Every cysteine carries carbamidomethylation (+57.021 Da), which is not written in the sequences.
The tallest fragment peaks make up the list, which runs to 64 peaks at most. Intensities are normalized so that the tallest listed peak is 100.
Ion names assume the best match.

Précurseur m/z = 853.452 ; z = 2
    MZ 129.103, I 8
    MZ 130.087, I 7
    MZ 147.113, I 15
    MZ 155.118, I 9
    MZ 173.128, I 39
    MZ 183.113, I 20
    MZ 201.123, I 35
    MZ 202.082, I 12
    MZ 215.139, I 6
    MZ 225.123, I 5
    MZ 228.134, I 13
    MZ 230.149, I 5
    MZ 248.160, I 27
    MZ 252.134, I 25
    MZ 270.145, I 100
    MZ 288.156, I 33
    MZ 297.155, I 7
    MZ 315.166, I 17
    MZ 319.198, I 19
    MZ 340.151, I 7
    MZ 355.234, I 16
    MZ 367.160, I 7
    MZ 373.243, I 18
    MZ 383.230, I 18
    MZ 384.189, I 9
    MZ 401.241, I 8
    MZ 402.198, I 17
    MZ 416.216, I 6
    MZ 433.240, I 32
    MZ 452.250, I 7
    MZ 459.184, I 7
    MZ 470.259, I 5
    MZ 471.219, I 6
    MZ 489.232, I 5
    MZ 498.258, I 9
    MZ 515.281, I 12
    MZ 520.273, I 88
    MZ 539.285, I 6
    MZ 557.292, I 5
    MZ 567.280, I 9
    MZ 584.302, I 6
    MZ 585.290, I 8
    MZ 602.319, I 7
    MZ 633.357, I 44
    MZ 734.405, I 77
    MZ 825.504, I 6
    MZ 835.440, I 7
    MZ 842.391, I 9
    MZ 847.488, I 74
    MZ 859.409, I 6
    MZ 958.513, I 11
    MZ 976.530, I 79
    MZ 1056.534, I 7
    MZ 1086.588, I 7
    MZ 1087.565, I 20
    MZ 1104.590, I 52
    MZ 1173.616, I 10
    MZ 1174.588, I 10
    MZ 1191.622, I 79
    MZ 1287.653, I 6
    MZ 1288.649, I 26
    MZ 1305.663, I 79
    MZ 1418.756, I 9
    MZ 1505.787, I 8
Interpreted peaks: 129.103 [y1-H2O] | 130.087 [y1-NH3] | 147.113 [y1] | 173.128 [a2] | 183.113 [b2-H2O] | 201.123 [b2] | 202.082 [internal NS] | 215.139 [internal LT] | 228.134 [internal LN] | 230.149 [y2-H2O] | 248.160 [y2] | 270.145 [b3-H2O] | 288.156 [b3] | 297.155 [internal SLN-H2O] | 315.166 [internal SLN] | 319.198 [y3] | 373.243 [a4] | 383.230 [b4-H2O] | 401.241 [b4] | 402.198 [internal SSLN] | 416.216 [y4-NH3] | 433.240 [y4] | 459.184 [internal NSQE] | 498.258 [b5-NH3] | 515.281 [b5] | 520.273 [y5] | 584.302 [b6-H2O] | 585.290 [b6-NH3] | 602.319 [b6] | 633.357 [y6] | 734.405 [y7] | 842.391 [b8-NH3] | 847.488 [y8] | 859.409 [b8] | 958.513 [y9-H2O] | 976.530 [y9] | 1086.588 [y10-H2O] | 1087.565 [y10-NH3] | 1104.590 [y10] | 1173.616 [y11-H2O] | 1174.588 [y11-NH3] | 1191.622 [y11] | 1287.653 [y12-H2O] | 1288.649 [y12-NH3] | 1305.663 [y12] | 1418.756 [y13] | 1505.787 [y14]
Peptide: LSSLNSQELTLSNATK (prob. 99%)
Modifications: none
Calculated monoisotopic mass: 1704.8894 Da
Cleavages seen: 14 of 15
From protein: Sentrin-specific protease 7 (SENP7, Q9BQF6)
Observed mass: 1704.889 Da

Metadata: This sample is of Homo sapiens origin. Peptides were produced with trypsin as the protease. Peptide fragmentation: HCD.